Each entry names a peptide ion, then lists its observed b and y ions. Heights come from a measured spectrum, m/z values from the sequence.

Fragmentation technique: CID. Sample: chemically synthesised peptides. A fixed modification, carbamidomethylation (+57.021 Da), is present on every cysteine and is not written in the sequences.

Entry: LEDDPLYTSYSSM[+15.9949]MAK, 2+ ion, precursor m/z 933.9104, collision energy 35
```text
(349.190, 30) y3
(358.161, 50) b3
(473.188, 190) b4
(496.226, 20) y4
(511.220, 30) y9²⁺
(570.241, 40) b5
(583.258, 90) y5
(670.290, 240) y6
(683.325, 260) b6
(697.820, 220) y12²⁺
(755.334, 50) y13²⁺
(812.847, 70) y14²⁺
(833.353, 260) y7
(846.388, 649) b7
(877.368, 50) y15²⁺
(920.385, 519) y8
(947.436, 170) b8
(1021.433, 999) y9
(1034.468, 120) b9
(1184.496, 490) y10
(1197.531, 130) b10
(1284.563, 50) b11
(1297.580, 90) y11
(1371.595, 30) b12
(1394.633, 679) y12
(1509.660, 60) y13
(1518.630, 40) b13
(1624.687, 60) y14
(1649.671, 40) b14
(1720.708, 80) b15
```

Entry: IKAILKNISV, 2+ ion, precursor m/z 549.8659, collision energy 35
```text
(205.118, 60) y2
(242.186, 170) b2
(270.199, 20) b5²⁺
(280.674, 10) y5²⁺
(313.223, 120) b3
(318.202, 20) y3
(334.247, 30) b6²⁺
(391.268, 30) b7²⁺
(393.758, 20) y7²⁺
(426.307, 170) b4
(429.276, 10) y8²⁺
(432.245, 90) y4
(447.810, 160) b8²⁺
(491.326, 999) b9²⁺
(493.324, 370) y9²⁺
(539.392, 120) b5
(560.340, 90) y5
(667.487, 70) b6
(673.424, 270) y6
(781.529, 40) b7
(786.508, 250) y7
(857.545, 869) y8
(894.614, 180) b8
(981.646, 80) b9
(985.640, 50) y9
```

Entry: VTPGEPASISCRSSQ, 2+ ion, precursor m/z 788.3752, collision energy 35
```text
(484.240, 10) b5
(546.759, 10) y10²⁺
(688.317, 999) y13²⁺
(715.341, 20) b14²⁺
(724.304, 30) y6
(739.362, 30) b8
(852.446, 10) b9
(924.420, 10) y8
(1092.510, 100) y10
(1375.627, 10) y13
```

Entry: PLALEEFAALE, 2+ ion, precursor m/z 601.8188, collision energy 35
```text
(211.144, 45) b2
(261.145, 250) y2
(332.182, 68) y3
(403.219, 114) y4
(524.308, 114) b5
(550.287, 999) y5
(653.350, 159) b6
(679.330, 68) y6
(800.419, 159) b7
(808.372, 23) y7
(871.456, 182) b8
(942.493, 863) b9
(1055.577, 818) b10
```

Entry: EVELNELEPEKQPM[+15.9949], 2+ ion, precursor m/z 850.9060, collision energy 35
```text
(263.106, 180) y2
(358.161, 10) b3
(391.165, 30) y3
(519.260, 70) y4
(585.288, 20) b5
(672.329, 20) y11²⁺
(714.330, 50) b6
(719.857, 20) b12²⁺
(736.851, 40) y12²⁺
(745.355, 999) y6
(768.383, 40) b13²⁺
(786.385, 20) y13²⁺
(827.415, 60) b7
(874.398, 140) y7
(956.457, 270) b8
(987.482, 90) y8
(1116.524, 40) y9
(1182.552, 50) b10
(1230.567, 50) y10
(1310.647, 60) b11
(1343.651, 10) y11
(1438.706, 569) b12
```

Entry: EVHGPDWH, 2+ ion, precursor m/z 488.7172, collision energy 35
```text
(156.077, 105) y1
(342.156, 999) y2
(366.177, 263) b3
(374.662, 946) y6²⁺
(423.199, 210) b4
(424.196, 263) y7²⁺
(457.183, 263) y3
(554.236, 158) y4
(611.257, 473) y5
(635.278, 683) b6
(748.316, 105) y6
(821.358, 105) b7
(847.385, 53) y7
```

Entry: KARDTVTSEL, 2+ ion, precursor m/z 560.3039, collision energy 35
```text
(261.145, 30) y2
(336.195, 10) b6²⁺
(348.177, 40) y3
(356.240, 30) b3
(386.719, 80) b7²⁺
(430.235, 110) b8²⁺
(449.224, 70) y4
(471.267, 210) b4
(494.757, 999) b9²⁺
(572.315, 20) b5
(649.340, 40) y6
(671.383, 250) b6
(772.431, 130) b7
(859.463, 60) b8
(920.468, 10) y8
(988.506, 40) b9
(991.505, 60) y9
```

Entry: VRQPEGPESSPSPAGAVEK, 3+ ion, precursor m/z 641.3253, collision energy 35
```text
(256.177, 20) b2
(276.155, 10) y2
(336.190, 50) y7²⁺
(375.224, 20) y3
(382.706, 10) b7²⁺
(384.235, 30) b3
(428.232, 260) y9²⁺
(447.227, 70) b8²⁺
(471.748, 60) y10²⁺
(490.743, 80) b9²⁺
(503.282, 20) y5
(515.264, 30) y11²⁺
(534.259, 400) b10²⁺
(574.320, 20) y6
(582.786, 40) b11²⁺
(610.331, 70) b5
(626.302, 110) b12²⁺
(628.312, 30) y13²⁺
(656.823, 40) y14²⁺
(667.352, 40) b6
(671.372, 160) y7
(710.347, 10) b14²⁺
(758.404, 60) y8
(769.870, 40) y16²⁺
(774.376, 40) b16²⁺
(823.910, 40) b17²⁺
(833.900, 20) y17²⁺
(855.457, 999) y9
(888.432, 20) b18²⁺
(893.448, 70) b8
(942.489, 60) y10
(980.480, 30) b9
(1029.521, 30) y11
(1067.512, 170) b10
```